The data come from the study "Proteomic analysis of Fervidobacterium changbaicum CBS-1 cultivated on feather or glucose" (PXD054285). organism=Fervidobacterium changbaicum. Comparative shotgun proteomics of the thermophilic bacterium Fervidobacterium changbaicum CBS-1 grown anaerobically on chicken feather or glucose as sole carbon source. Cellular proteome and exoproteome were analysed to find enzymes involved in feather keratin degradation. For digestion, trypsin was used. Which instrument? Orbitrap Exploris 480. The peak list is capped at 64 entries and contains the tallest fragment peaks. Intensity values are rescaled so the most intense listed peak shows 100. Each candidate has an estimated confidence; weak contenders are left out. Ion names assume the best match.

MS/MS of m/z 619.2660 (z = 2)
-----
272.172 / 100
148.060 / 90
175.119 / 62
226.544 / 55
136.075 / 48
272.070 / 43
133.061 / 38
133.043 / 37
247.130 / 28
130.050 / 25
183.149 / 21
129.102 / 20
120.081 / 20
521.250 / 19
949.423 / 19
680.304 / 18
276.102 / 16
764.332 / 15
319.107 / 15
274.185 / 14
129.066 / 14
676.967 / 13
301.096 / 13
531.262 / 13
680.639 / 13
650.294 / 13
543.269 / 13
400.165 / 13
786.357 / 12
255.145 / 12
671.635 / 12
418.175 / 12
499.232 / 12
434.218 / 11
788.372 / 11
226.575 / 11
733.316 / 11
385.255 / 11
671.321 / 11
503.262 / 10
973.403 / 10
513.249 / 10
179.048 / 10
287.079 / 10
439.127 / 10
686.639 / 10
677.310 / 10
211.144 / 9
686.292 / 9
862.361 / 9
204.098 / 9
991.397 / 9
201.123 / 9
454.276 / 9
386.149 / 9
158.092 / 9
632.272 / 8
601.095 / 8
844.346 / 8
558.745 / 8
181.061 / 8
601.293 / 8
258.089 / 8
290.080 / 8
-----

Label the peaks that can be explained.
148.06 (y1 +E), 247.13 (y2 +V), 319.11 (b3 +C[+57.0215]GT), 418.18 (b4 +V), 531.26 (b5 +L), 733.32 (b7 +SD), 862.36 (b8 +E), 991.40 (b9 +E), 130.05 (y1-H2O), 301.10 (b3-H2O), 400.17 (b4-H2O), 513.25 (b5-H2O), 844.35 (b8-H2O), 973.40 (b9-H2O), 133.04 (a1), 503.26 (a5)

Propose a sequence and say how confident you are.
C[+57.0215]GTVLSDEEVE 0.99

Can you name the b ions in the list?
b3, b4, b5, b7, b8 and b9.